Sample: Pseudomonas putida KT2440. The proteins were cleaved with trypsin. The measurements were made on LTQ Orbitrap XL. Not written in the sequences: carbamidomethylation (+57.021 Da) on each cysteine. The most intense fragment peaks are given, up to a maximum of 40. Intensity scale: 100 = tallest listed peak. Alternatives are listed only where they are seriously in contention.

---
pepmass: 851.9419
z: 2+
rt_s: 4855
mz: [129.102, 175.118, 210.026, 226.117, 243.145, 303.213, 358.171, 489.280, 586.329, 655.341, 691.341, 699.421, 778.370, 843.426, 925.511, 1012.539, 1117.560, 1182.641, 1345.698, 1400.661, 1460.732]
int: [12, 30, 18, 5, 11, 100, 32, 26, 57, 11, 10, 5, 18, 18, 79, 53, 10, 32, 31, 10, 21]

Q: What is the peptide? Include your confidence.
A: NKDYGLSPEIPADKR
Confidence: 0.99

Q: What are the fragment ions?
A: y1 (175.118), b2-NH3 (226.117), b2 (243.145), y2 (303.213), b3 (358.171), y4 (489.280), y5 (586.329), b6 (691.341), y6 (699.421), b7 (778.370), prec-NH3^2+ (843.426), y8 (925.511), y9 (1012.539), b10 (1117.560), y11 (1182.641), y12 (1345.698), b13 (1400.661), y13 (1460.732)

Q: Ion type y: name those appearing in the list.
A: y1, y2, y4, y5, y6, y8, y9, y11, y12 and y13.

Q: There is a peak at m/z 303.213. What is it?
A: At m/z 303.213: y2, corresponding to the last 2 residues (KR), charge 1+.

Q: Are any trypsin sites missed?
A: 2, located after K2 and K14.

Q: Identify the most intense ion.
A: At m/z 303.213 the ion is y2, which denotes the last 2 residues (KR), charge 1+.